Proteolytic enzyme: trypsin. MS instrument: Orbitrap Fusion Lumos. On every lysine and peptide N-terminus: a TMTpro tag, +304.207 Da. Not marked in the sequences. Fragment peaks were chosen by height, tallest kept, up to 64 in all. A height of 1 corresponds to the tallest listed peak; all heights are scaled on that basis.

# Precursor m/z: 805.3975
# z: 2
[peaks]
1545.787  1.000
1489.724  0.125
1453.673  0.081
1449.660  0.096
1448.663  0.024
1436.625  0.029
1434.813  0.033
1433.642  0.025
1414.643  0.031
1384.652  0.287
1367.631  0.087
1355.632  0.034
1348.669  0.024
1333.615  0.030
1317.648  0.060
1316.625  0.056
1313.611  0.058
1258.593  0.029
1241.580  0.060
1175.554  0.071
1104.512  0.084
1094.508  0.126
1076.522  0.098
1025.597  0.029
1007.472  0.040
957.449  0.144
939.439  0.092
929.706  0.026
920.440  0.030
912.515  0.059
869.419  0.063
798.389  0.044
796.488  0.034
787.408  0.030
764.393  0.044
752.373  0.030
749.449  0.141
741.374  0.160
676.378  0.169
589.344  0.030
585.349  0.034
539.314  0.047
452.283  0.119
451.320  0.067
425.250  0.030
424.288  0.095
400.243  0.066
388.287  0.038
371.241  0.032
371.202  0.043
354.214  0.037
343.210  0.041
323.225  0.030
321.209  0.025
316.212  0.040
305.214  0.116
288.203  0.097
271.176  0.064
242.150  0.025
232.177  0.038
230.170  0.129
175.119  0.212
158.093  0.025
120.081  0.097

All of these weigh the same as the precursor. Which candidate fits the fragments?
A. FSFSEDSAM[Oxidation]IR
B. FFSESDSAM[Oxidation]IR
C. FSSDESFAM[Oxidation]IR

Answer: C

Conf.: very high
Peak assignments: 175.119 = y1 +R, 288.203 = y2 +I, 869.419 = y7, 452.283 = b1 +F, 539.314 = b2 +S, 741.374 = b4 +SD, 957.449 = b6 +ES, 1104.512 = b7 +F, 1175.554 = b8 +A, 158.093 = y1-NH3, 271.176 = y2-NH3, 371.241 = y3-CH4SO, 589.344 = y5-CH4SO, 676.378 = y6-CH4SO, 1094.508 = y10-CH4SO, 939.439 = b6-H2O, 1258.593 = b9-CH4SO, 424.288 = a1, 1076.522 = a7, 120.081 = imm F, 305.214 = whole tag